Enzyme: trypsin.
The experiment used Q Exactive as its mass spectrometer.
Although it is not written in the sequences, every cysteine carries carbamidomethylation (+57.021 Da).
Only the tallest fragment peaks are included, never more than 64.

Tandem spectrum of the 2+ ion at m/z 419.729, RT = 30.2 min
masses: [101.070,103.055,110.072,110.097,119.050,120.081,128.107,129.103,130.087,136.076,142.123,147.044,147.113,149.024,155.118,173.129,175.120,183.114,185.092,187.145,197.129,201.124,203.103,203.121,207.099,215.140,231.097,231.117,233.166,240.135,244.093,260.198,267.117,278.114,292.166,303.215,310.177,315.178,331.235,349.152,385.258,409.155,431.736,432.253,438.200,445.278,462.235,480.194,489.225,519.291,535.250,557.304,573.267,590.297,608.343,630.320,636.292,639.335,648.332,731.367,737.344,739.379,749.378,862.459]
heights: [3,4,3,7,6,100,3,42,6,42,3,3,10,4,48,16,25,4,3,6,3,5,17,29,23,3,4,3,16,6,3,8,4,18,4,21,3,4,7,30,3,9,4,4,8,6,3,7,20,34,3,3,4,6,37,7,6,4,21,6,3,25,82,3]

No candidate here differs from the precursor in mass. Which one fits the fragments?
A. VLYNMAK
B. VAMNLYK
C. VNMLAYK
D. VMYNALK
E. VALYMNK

Candidate D. Totals of matched b and y ions: 2 for A, 3 for B, 3 for C, 7 for D and 2 for E.

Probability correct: 99%
Identified fragments:
129.103	y1-H2O
130.087	y1-NH3
136.076	immonium Y
147.113	y1
203.121	a2
231.117	b2
260.198	y2
331.235	y3
349.152	internal YNA
409.155	internal MYN
445.278	y4
462.235	internal YNAL
480.194	internal MYNA
608.343	y5
739.379	y6
Probable co-eluting peptide: YKENMFITESEKR (4+, m/z 419.46): y1 175.120, b2 292.166, y2 303.215, y4 519.291, b4 535.250, y5 648.332, y6 749.378